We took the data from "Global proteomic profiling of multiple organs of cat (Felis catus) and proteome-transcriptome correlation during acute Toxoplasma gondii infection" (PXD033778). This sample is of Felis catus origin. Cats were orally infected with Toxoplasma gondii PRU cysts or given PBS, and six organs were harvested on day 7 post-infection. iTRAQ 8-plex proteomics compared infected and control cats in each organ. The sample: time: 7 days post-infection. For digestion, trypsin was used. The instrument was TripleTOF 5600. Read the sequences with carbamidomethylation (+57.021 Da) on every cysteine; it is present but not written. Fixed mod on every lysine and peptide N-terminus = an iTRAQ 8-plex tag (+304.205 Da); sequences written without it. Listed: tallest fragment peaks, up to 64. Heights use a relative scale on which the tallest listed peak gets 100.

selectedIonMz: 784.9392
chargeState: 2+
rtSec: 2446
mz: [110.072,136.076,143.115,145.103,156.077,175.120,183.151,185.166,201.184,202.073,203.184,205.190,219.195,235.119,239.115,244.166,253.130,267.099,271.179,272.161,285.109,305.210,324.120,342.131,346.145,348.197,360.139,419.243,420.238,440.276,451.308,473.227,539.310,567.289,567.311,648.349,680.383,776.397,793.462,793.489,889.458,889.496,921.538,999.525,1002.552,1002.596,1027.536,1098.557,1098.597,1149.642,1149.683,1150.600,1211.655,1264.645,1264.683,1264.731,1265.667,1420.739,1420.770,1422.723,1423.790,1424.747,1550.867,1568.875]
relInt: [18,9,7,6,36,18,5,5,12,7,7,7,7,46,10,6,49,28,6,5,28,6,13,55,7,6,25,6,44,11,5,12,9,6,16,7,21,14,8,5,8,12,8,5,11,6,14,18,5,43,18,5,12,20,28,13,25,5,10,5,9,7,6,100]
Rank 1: DFLLQQTMLR
Probability correct: 0.99
Mods: only the fixed ones
Molecular formula: C63[13C]7H117N18[15N]O19S
Error: -3.9 ppm
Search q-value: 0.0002
Source protein: Lactoylglutathione lyase (GLO1, A0ABI7ZTF7)
Protein positions: 29-38
Species: Felis catus
Measured neutral mass: 1567.864 Da
Fragment matches:
175.120 → y1
271.179 → y2-NH3
419.243 → y3
420.238 → b1
539.310 → a2
567.311 → b2
648.349 → y5
680.383 → b3
776.397 → y6
793.489 → b4
889.496 → y7
921.538 → b5
1002.596 → y8
1149.642 → y9
1264.645 → b8-NH3
1568.875 → p